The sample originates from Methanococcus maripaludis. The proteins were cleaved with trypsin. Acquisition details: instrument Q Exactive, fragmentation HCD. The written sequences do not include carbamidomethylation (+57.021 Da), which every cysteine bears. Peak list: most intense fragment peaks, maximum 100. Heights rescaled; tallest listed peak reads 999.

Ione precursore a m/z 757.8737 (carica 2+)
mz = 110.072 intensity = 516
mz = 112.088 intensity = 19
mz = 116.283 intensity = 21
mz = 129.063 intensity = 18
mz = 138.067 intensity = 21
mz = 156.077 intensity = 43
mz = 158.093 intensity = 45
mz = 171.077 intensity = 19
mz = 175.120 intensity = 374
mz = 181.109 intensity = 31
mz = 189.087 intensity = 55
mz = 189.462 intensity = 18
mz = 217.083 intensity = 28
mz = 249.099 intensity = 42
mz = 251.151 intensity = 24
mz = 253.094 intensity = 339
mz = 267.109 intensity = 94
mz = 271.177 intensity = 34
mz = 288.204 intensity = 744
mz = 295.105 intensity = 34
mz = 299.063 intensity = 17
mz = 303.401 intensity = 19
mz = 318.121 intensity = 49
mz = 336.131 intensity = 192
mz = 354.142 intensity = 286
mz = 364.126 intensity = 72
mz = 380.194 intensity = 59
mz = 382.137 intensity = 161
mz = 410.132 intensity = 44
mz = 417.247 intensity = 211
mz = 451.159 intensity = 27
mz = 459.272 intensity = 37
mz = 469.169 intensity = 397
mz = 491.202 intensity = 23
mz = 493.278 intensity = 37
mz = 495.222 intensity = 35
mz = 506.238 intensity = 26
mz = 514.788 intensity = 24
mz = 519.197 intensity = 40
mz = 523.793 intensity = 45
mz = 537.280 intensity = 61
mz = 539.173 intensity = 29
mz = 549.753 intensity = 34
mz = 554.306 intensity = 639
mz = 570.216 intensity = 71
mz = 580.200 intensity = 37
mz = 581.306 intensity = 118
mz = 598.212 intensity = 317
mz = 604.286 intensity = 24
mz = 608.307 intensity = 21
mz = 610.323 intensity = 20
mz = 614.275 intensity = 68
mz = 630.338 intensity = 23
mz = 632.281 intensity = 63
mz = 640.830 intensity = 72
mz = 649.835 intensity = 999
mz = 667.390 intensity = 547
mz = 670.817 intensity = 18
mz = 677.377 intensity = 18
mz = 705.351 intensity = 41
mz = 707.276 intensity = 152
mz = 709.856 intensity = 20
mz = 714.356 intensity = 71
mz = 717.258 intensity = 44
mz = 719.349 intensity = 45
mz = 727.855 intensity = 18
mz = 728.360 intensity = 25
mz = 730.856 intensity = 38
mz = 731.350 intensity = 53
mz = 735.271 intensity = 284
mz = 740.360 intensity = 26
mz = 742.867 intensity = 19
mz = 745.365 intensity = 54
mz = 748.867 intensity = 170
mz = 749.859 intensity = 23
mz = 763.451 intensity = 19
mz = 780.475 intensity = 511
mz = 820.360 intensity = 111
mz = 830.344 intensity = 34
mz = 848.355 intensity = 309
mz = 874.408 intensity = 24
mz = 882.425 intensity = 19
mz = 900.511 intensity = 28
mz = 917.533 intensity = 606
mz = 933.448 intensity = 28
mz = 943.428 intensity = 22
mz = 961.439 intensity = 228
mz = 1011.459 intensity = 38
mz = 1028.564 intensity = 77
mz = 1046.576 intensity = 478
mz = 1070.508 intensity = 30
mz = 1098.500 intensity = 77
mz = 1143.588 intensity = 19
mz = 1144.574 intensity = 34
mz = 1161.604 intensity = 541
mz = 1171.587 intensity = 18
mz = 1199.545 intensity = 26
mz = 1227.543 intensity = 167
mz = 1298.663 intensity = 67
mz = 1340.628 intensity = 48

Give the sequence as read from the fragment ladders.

The precursor, m/z 757.8737 with charge state 2+, has neutral mass 1513.733 Da.

Beginning at water plus a proton (19.018), read the y ions from the C-terminus:
y1 175.120: +156.102 = R
y2 288.204: +113.084 = L/I
y3 417.247: +129.043 = E
y4 554.306: +137.059 = H
y5 667.390: +113.084 = L/I
y6 780.475: +113.085 = L/I
y7 917.533: +137.058 = H
y8 1046.576: +129.043 = E
y9 1161.604: +115.028 = D
y10 1298.663: +137.059 = H
Intact peptide (MH+) less the final y ion: 216.08 = a gap, perhaps D + T, or E + S

From a start of one proton (1.007), the b ions read from the N-terminal end:
b2 217.083: +216.076 = a gap, perhaps D + T, or E + S
b3 354.142: +137.059 = H
b4 469.169: +115.027 = D
b5 598.212: +129.043 = E
b6 735.271: +137.059 = H
b7 848.355: +113.084 = L/I
b8 961.439: +113.084 = L/I
b9 1098.500: +137.061 = H
b10 1227.543: +129.043 = E
b11 1340.628: +113.085 = L/I
Gap between the last b ion and the whole peptide (MH+, less water): 156.10 = R

From these steps alone: [216.076]HDEHLLHELR. Each L may be isoleucine.

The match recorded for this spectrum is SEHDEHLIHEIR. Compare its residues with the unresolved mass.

- SE: calculated 216.075, observed 216.076
Total: 1513.727 Da calculated, 1513.733 Da from the precursor.

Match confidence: 0.99
Fragment assignments: imm. H at 110.072 | imm. R-NH3 at 112.088 | y1-NH3+ at 158.093 | y1+ at 175.120 | a2+ at 189.087 | b2+ at 217.083 | int. EH-H2O at 249.099 | int. HL at 251.151 | int. HD at 253.094 | int. EH at 267.109 | y2-NH3+ at 271.177 | y2+ at 288.204 | b3-H2O+ at 336.131 | b3+ at 354.142 | int. EHD-H2O at 364.126 | int. EHL at 380.194 | int. EHD at 382.137 | y3+ at 417.247 | b4-H2O+ at 451.159 | y7++ at 459.272 | b4+ at 469.169 | int. EHLI at 493.278 | int. DEHL at 495.222 | y8-H2O++ at 514.788 | int. HDEH at 519.197 | y8++ at 523.793 | y4-NH3+ at 537.280 | b9++ at 549.753 | y4+ at 554.306 | a5+ at 570.216 | b5-H2O+ at 580.200 | y9++ at 581.306 | b5+ at 598.212 | b10++ at 614.275 | y10-H2O++ at 640.830 | y10++ at 649.835 | y5+ at 667.390 | b11++ at 670.817 | y11-H2O++ at 705.351 | a6+ at 707.276 | y11++ at 714.356 | b6-H2O+ at 717.258 | b6+ at 735.271 | p-H2O++ at 748.867 | y6-NH3+ at 763.451 | y6+ at 780.475 | a7+ at 820.360 | b7-H2O+ at 830.344 | b7+ at 848.355 | y7-NH3+ at 900.511 | y7+ at 917.533 | a8+ at 933.448 | b8-H2O+ at 943.428 | b8+ at 961.439 | y8-H2O+ at 1028.564 | y8+ at 1046.576 | a9+ at 1070.508 | b9+ at 1098.500 | y9-H2O+ at 1143.588 | y9-NH3+ at 1144.574 | y9+ at 1161.604 | a10+ at 1199.545 | b10+ at 1227.543 | y10+ at 1298.663 | b11+ at 1340.628